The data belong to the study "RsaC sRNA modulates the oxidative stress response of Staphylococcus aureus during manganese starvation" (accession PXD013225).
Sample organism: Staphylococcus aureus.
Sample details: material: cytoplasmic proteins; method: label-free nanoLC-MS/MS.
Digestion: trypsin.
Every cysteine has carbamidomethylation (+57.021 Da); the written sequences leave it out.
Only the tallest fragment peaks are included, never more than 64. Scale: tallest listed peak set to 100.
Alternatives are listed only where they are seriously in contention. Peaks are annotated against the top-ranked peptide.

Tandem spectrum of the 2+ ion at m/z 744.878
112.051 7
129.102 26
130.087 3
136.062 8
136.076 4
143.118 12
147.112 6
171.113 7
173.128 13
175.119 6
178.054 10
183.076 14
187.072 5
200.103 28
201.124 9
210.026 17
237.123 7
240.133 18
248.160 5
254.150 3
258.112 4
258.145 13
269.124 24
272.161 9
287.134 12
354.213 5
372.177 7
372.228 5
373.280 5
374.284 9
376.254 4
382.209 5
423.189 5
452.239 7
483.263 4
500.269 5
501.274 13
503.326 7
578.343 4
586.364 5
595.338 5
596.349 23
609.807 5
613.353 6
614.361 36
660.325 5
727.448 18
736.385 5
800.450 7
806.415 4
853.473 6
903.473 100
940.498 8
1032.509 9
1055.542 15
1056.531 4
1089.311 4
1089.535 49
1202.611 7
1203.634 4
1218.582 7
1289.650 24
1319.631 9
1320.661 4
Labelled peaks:
int IG-28: 143.118
int IG: 171.113
int SI-28: 173.128
y1: 175.119
b2-17: 183.076
int GE: 187.072
b2: 200.103
int SI: 201.124
int SIG-18: 240.133
int SIG: 258.145
b3-18: 269.124
b3: 287.134
b4-18: 382.209
y8^2+: 452.239
y7: 806.415
y8: 903.473
y9: 1032.509
y10: 1089.535
y11: 1202.611
y12: 1289.650
Possible sequences:
1. AQSIGEPGTQLTMR, probability 99%
Elemental formula: C61H105N19O22S | Monoisotopic mass: 1487.7402 Da | Explained intensity: 51% | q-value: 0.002 | Peptide ends: one end was not made by the enzyme | Order taken from the database: A1-Q2, G8-M13